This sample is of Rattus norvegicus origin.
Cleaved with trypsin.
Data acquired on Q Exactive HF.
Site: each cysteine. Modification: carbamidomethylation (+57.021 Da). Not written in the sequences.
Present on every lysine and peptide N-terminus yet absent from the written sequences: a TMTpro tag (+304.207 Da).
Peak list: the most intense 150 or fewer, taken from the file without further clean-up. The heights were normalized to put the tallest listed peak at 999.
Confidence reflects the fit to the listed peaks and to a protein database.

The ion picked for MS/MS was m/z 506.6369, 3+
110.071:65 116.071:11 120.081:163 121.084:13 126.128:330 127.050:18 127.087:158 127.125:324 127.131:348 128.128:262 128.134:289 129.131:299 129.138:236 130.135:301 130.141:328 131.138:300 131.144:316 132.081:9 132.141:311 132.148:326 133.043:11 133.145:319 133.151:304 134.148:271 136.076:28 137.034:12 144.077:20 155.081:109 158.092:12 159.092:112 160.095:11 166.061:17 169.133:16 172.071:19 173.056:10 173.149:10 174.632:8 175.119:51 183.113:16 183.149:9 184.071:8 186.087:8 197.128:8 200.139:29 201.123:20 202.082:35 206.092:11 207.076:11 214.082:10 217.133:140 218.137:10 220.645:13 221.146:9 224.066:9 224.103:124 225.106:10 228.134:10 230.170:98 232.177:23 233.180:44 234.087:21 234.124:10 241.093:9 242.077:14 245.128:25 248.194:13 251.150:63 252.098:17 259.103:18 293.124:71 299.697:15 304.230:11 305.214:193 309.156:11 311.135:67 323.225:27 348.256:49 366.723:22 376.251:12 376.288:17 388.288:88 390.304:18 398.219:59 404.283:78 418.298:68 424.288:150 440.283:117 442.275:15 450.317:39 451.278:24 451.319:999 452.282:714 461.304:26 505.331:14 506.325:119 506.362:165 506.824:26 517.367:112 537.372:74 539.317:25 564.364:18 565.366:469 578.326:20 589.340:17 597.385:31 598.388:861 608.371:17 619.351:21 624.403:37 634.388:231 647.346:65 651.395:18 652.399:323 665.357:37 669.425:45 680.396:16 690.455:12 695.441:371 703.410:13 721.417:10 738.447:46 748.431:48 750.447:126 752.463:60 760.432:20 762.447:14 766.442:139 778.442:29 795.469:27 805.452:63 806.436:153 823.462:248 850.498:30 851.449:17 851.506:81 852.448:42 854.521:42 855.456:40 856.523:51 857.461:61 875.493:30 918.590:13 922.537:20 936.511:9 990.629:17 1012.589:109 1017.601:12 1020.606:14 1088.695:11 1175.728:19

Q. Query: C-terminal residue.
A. Lysine, written K.

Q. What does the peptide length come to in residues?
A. Length: 8 residues.

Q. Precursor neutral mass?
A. Applying (m/z − 1.00728) × 3 yields 1516.889 Da.

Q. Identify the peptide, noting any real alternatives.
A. FISNGPFK
Confidence in the match: 0.99
Other candidates: none in contention

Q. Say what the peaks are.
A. 120.081 imm(F), 121.084 imm(F) M+1, 126.128 tag reporter, 127.087 int(GP-CO), 127.125 tag reporter, 127.131 tag reporter, 128.128 tag reporter, 128.134 tag reporter, 129.131 tag reporter, 129.138 tag reporter, 130.135 tag reporter, 130.141 tag reporter, 131.138 tag reporter, 131.144 tag reporter, 132.141 tag reporter, 132.148 tag reporter, 133.145 tag reporter, 133.151 tag reporter, 134.148 tag reporter, 144.077 int(NG-CO), 155.081 int(GP), 172.071 int(NG), 183.113 int(IS-H2O), 184.071 int(SN-H2O), 201.123 int(IS), 202.082 int(SN), 217.133 int(PF-CO), 218.137 int(PF-CO) M+1, 241.093 int(SNG-H2O), 245.128 int(PF), 259.103 int(SNG), 299.697 y2++, 305.214 whole tag, 424.288 a1+, 451.319 y1+, 452.282 b1+, 537.372 a2+, 565.366 b2+, 598.388 y2+, 624.403 a3+, 634.388 b3-H2O+, 652.399 b3+, 695.441 y3+, 738.447 a4+, 748.431 b4-H2O+, 752.463 y4+, 766.442 b4+, 795.469 a5+, 805.452 b5-H2O+, 806.436 b5-NH3+, 823.462 b5+, 936.511 y6-NH3+

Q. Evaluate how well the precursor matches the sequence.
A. Error -0.7 ppm vs. calculated m/z 506.6372.

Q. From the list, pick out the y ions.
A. y1, y2, y3 and y4.

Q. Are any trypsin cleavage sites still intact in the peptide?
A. None.

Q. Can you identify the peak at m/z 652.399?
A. The peak at m/z 652.399 comes from b3+, that is, the first 3 residues (FIS), charge 1+.